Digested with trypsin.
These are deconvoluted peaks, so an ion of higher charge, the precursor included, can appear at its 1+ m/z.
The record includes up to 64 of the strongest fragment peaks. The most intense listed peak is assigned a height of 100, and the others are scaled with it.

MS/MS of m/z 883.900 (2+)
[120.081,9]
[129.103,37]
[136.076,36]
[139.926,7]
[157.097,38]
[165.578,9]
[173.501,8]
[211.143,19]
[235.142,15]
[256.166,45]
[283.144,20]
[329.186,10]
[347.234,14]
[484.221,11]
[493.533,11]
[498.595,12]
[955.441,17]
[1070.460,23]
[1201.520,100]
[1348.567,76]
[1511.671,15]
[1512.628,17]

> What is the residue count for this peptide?
It contains 15 residues.

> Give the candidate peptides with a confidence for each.
GVVYFMDDDNTYSLK (very strong, 99%)

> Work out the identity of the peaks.
y10 (1201.52) | y11 (1348.57) | b3 (256.17) | b2 (157.10) | a2 (129.10) | Imm-Y (136.08) | y9 (1070.46) | y8 (955.44) | y3 (347.23) | Imm-F (120.08)

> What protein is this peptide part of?
Galactosylgalactosylxylosylprotein 3-beta-glucuronosyltransferase (LOC113495713, A0A7E5VQ40, Trichoplusia ni), residues 172 to 186.

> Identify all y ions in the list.
y3, y8, y9, y10 and y11.

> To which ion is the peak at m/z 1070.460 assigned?
Peak at m/z 1070.460, assigned y9: the last 9 residues (DDDNTYSLK), charge 1+.

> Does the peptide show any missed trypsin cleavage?
No missed sites.